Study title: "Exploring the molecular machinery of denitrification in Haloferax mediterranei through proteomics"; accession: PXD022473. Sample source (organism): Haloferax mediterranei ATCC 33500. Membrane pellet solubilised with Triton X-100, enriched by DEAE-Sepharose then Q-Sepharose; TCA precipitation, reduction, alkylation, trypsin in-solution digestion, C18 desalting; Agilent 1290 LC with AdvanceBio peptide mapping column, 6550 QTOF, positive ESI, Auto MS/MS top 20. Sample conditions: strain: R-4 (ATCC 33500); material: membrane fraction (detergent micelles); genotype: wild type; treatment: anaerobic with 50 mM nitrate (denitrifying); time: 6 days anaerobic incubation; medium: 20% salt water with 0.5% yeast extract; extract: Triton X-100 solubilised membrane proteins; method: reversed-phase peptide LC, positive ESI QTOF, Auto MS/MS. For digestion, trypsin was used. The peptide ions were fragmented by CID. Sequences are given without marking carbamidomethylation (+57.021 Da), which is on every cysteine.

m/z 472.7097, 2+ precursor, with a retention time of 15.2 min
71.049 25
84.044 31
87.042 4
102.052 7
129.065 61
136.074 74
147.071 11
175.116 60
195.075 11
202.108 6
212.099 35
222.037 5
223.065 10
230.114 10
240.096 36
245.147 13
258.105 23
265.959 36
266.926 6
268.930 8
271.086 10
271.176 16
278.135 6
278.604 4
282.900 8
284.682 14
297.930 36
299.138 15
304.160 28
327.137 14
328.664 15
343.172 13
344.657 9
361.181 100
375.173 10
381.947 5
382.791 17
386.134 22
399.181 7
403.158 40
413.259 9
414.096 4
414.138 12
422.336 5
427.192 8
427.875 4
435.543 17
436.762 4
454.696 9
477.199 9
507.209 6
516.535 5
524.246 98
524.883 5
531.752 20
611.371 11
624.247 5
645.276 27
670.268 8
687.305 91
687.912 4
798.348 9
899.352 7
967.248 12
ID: EQYYGER
Reliability: 99%
Modified residues: none
Calculated mass: 943.4036 Da
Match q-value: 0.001
Neutral mass: 943.405 Da
Order not shown by the fragments: E1-Q2
Peaks accounted for: [(84.044, "immonium E-H2O"), (102.052, "a1"), (136.074, "immonium Y"), (175.116, "y1"), (230.114, "a2"), (240.096, "b2-H2O"), (258.105, "b2"), (304.160, "y2"), (343.172, "y3-H2O"), (361.181, "y3"), (399.181, "y6-H2O++"), (403.158, "b3-H2O"), (507.209, "y4-NH3"), (524.246, "y4"), (670.268, "y5-NH3"), (687.305, "y5"), (798.348, "y6-NH3")]